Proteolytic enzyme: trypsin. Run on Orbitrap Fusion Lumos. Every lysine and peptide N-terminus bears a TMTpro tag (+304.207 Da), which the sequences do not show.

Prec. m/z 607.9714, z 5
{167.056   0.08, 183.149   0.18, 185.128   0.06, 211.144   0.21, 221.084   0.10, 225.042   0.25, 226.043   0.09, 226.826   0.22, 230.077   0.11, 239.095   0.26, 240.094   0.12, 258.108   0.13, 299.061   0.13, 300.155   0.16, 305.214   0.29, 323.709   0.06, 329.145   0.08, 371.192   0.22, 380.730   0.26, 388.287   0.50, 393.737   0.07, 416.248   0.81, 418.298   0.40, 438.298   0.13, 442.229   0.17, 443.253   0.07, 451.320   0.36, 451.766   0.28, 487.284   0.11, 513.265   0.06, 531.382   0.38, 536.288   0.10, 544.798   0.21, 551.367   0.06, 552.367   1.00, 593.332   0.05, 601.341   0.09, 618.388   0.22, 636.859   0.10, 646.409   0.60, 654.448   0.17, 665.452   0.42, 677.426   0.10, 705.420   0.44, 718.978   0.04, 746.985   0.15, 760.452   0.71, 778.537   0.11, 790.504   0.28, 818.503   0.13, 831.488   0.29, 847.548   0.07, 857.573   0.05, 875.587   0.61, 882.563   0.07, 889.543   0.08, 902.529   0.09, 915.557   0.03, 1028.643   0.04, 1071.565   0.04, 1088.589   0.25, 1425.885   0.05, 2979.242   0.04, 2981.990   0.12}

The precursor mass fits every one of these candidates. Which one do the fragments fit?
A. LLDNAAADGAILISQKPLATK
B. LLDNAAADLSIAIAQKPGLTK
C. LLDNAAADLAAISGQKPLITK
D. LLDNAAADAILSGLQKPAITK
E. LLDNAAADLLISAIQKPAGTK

The answer is C.

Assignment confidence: 99%
Assignments:
y1: 451.320
y2: 552.367
y3: 665.452
y4: 778.537
y5: 875.587
y5²⁺: 438.298
y6²⁺: 654.448
y8²⁺: 746.985
y9²⁺: 790.504
y11²⁺: 882.563
b1: 418.298
b2: 531.382
b3: 646.409
b4: 760.452
b5: 831.488
b6: 902.529
b8: 1088.589
y5-H2O: 857.573
b8-NH3: 1071.565
internal-PL-CO: 183.149
internal-LA: 185.128
internal-PL: 211.144
internal-DN: 230.077
internal-AAD: 258.108
internal-ADL: 300.155
internal-AAAD: 329.145
internal-AADL: 371.192
internal-GQK: 618.388
internal-SGQK: 705.420
whole tag: 305.214